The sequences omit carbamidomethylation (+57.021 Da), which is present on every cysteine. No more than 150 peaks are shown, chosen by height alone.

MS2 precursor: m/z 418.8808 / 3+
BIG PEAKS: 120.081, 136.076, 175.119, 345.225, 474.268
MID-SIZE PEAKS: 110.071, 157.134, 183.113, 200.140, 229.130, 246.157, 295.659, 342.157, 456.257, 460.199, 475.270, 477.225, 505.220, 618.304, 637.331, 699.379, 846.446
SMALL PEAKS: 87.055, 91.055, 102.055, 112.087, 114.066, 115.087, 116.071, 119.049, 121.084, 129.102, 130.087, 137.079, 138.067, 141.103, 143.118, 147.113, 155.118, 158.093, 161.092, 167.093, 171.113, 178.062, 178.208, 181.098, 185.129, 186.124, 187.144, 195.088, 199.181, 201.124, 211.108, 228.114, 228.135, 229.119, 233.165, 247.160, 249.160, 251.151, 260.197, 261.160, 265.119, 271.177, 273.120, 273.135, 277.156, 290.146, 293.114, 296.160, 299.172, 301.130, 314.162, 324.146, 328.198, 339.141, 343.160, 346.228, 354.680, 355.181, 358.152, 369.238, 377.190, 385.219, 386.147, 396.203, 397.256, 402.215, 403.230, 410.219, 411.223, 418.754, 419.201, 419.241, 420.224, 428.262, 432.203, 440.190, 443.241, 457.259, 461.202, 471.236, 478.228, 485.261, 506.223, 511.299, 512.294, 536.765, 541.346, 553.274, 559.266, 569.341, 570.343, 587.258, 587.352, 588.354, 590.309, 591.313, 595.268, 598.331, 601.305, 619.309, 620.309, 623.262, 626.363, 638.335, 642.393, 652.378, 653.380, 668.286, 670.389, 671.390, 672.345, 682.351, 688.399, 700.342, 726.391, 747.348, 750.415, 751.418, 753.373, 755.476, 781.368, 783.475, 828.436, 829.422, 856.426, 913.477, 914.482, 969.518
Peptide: [Acetyl]-IYAN[Deamidated]IFSLDR
Posterior probability: 90%
Alternative assignments: none in contention
Error: -6.9 ppm; Observed mass: 1253.621 Da
Annotation:
Y immonium 136.076
F immonium 120.081
y1 175.119
y5 637.331
y3 403.230
y1-NH3 158.093
y5 13C 638.335
Y immonium 13C 137.079
y2 290.146
y6 750.415
y2-NH3 273.120
F immonium 13C 121.084
R-NH3 immonium 112.087
y6 13C 751.418
y3-H2O 385.219

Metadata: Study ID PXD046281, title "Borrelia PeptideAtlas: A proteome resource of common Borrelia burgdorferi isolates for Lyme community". Derived from Borreliella burgdorferi. Recorded for this sample: run type: fraction series; strain: B31-5A4; extract: total proteome, high pH reversed-phase fractionation; fraction: fraction 5.